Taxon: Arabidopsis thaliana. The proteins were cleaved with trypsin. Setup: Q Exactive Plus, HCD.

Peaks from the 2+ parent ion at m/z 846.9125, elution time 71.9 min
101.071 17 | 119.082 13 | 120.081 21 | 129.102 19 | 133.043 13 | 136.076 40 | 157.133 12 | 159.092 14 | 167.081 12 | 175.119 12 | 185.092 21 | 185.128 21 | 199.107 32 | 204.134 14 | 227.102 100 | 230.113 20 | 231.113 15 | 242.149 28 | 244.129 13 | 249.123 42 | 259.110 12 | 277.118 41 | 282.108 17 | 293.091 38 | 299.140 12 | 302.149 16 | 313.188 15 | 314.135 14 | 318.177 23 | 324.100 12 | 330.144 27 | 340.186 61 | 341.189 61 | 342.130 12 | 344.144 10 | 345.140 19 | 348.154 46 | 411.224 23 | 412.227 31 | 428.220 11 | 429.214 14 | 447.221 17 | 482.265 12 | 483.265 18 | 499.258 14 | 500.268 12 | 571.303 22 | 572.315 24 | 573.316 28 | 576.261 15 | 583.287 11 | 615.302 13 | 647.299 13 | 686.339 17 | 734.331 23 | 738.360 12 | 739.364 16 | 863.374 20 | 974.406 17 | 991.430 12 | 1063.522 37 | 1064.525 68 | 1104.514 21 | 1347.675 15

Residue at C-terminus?
Lysine, symbol K.

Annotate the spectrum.
204.134 is y2; 318.177 is y3; 447.221 is y4; 576.261 is y5; 647.299 is y6; 734.331 is y7; 863.374 is y8; 991.430 is y9; 1104.514 is y10; 277.118 is b2; 348.154 is b3; 129.102 is y1-H2O; 974.406 is y9-NH3; 259.110 is b2-H2O; 330.144 is b3-H2O; 249.123 is a2; 313.188 is int ALQ; 345.140 is int QES; 101.071 is Q immonium; 120.081 is F immonium

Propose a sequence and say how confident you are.
EFALQLQESAEENGK (0.90)